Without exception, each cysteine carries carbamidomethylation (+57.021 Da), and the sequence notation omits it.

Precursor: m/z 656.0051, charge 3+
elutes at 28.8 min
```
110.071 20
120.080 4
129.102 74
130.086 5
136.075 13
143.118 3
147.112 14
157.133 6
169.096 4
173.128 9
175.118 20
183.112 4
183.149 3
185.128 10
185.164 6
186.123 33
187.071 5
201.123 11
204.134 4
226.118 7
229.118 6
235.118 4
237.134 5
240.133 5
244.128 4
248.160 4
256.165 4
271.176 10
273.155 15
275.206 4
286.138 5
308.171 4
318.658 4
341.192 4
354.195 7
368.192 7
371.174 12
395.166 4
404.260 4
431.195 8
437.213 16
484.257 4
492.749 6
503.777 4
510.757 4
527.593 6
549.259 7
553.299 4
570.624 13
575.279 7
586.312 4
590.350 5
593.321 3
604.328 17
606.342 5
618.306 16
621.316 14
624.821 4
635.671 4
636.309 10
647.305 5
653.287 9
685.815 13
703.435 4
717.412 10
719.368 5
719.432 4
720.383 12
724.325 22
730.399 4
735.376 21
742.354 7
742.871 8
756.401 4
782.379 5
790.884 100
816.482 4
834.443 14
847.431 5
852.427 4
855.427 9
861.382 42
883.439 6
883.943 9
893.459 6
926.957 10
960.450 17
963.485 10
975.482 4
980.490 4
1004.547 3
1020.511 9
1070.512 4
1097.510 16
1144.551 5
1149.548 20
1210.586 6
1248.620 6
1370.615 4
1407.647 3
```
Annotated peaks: 175.12 (y1), 437.21 (y3), 653.29 (y5), 724.33 (y6), 861.38 (y7), 431.20 (y7²⁺), 960.45 (y8), 1097.51 (y9), 549.26 (y9²⁺), 1210.59 (y10), 1370.62 (y11), 685.82 (y11²⁺), 742.35 (y12²⁺), 790.88 (y13²⁺), 883.44 (y15²⁺), 926.96 (y16²⁺), 618.31 (y16³⁺), 201.12 (b2), 756.40 (b7), 503.78 (b9²⁺), 183.11 (b2-H2O), 240.13 (b3-H2O), 173.13 (a2), 273.16 (int SGK), 308.17 (int VHA), 371.17 (int PLC), 484.26 (int PLCI), 621.32 (int PLCIH), 720.38 (int PLCIHV), 110.07 (H immonium), 120.08 (F immonium), 883.94 (y15²⁺ iso1)
Shortlist:
1. ISGKPLCIHVHATDFDR (prob. 99%)
Modified residues: only the fixed ones
Calculated monoisotopic mass: 1964.9891 Da
Precursor error: +2.2 ppm
Bonds covered: 13 of 16
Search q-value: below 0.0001
Neutral mass: 1964.993 Da
Residues whose order the peaks leave open: G3-K4, T13-D14, F15-D16

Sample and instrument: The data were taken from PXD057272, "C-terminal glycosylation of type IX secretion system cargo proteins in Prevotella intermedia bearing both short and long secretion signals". The biological material was derived from Prevotella intermedia ATCC 25611 = DSM 20706. Sample details: strain: ATCC 25611; medium: brain-heart infusion and tryptic soy broth with hemin, vitamin K and cysteine; time: 24 h growth. Proteolysis was carried out with trypsin. The measurements were made on Orbitrap Fusion Lumos.